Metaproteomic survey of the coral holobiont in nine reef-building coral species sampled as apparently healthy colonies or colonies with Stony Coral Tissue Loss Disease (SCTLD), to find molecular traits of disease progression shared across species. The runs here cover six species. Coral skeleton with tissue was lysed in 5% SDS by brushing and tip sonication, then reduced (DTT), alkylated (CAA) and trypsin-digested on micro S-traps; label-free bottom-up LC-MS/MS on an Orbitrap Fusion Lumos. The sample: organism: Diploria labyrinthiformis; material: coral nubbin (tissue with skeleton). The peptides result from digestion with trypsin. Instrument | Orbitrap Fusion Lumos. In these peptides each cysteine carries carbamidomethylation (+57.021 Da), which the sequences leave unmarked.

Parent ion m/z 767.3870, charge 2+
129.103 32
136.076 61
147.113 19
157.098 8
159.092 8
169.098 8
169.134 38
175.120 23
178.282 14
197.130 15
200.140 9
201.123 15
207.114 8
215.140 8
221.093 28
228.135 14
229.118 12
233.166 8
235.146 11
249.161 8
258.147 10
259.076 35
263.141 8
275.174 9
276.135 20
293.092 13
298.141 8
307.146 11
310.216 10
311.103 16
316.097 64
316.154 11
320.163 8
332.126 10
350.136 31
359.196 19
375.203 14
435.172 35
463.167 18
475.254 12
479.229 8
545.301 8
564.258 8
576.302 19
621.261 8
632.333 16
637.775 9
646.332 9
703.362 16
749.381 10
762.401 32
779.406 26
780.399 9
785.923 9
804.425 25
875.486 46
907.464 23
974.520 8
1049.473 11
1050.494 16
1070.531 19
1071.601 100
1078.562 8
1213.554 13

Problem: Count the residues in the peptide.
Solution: Number of residues: 14.

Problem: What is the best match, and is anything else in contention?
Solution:
1. [Gln->pyro-Glu]-QMGYPVLSVTAEQK | 99%

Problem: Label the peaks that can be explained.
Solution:
147.113: y1 +K
275.174: y2 +Q
475.254: y4 +AE
576.302: y5 +T
762.401: y7 +SV
875.486: y8 +L
1071.601: y10 +PV
463.167: b4
129.103: y1-H2O
258.147: y2-NH3
703.362: y13-NH3++
435.172: a4
310.216: int. PVL
359.196: int. SVTA
136.076: Y immonium

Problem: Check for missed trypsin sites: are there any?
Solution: Zero missed sites.

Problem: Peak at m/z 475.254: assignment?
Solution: mz=475.254; ion=y4; description=the last 4 residues (AEQK), charge 1+

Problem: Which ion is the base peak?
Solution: The ion y10 gives the peak at m/z 1071.601; it corresponds to the last 10 residues (PVLSVTAEQK), charge 1+.

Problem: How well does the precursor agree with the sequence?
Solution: By calculation the m/z is 767.3845, which means an error of +3.2 ppm.